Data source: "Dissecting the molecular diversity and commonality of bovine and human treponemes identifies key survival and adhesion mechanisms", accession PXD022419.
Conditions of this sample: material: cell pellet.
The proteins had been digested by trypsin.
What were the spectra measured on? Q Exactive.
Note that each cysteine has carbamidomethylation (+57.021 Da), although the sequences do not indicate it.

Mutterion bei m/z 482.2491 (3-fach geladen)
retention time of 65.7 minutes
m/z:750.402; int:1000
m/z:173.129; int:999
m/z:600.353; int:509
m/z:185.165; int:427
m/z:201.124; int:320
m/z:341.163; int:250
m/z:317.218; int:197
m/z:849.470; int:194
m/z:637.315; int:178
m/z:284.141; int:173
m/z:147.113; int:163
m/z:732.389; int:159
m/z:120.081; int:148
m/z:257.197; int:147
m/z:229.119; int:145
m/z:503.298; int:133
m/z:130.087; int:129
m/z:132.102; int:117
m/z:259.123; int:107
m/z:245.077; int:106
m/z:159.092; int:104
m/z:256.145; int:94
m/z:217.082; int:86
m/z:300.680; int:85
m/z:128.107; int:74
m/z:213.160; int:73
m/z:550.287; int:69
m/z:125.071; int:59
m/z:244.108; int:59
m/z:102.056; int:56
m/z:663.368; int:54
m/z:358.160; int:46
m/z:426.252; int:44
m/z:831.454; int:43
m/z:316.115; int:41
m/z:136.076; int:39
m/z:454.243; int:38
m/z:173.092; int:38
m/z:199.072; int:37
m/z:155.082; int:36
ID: SILDEATDPWGIK
Assignment confidence: good, 90%
Elemental formula: C65H101N15O22
Matched intensity: 45%
Backbone bonds with an ion: 5 of 12
Measured neutral mass: 1443.725 Da
Order not shown by the fragments: S1-I2, L3-D8, G11-I12
Peak identities:
y1 147.113
y3 317.218
y4 503.298
y5 600.353
y5 2+ 300.680
b2 201.124
y1-NH3 130.087
a2 173.129
internal DEA 316.115
internal PWG 341.163
internal LDE 358.160
internal PWGI 454.243
imm(E) 102.056
imm(W) 159.092